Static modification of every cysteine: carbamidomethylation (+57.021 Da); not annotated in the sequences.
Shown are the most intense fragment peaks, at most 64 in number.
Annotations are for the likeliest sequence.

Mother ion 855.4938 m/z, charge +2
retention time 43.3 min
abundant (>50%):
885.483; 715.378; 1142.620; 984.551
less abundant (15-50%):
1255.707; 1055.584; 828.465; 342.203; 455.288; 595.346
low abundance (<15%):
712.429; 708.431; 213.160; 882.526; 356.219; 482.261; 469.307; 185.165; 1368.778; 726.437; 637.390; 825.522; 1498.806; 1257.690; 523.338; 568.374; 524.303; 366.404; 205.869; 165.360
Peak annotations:
* 715.378 = y6
* 828.465 = y7
* 885.483 = y8
* 984.551 = y9
* 1055.584 = y10
* 1142.620 = y11
* 1255.707 = y12
* 1368.778 = y13
* 213.160 = b2
* 342.203 = b3
* 455.288 = b4
* 568.374 = b5
* 726.437 = b7
* 825.522 = b8
* 882.526 = b9
* 637.390 = b6-H2O
* 708.431 = b7-H2O
* 185.165 = a2
* 356.219 = internal-LEI
* 469.307 = internal-LEIL
Peptide call: VLEILSAVGLPLNSER (confidence 99%)
Error: +0.4 ppm | Matched intensity: 88% | Backbone bonds with an ion: 9 of 15 | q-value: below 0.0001 | Protein match: Oligopeptide transport ATP-binding protein OppF (oppF1, A0A0D8FR66) | Residues: 130-145 | Taxon: Ferrimicrobium acidiphilum | Measured neutral mass: 1708.973 Da | Order not shown by the fragments: V1-L2, P11-R16

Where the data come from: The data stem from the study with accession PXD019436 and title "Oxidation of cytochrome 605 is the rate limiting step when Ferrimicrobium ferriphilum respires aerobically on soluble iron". The sample was taken from Ferrimicrobium acidiphilum DSM 19497. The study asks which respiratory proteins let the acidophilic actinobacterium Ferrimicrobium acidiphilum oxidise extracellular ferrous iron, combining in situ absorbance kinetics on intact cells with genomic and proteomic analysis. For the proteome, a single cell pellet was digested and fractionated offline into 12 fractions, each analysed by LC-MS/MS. Recorded for this sample: strain: DSM 19497; material: cells. Enzyme: trypsin. The fragmentation method was HCD, and the measurements were made on Orbitrap Fusion.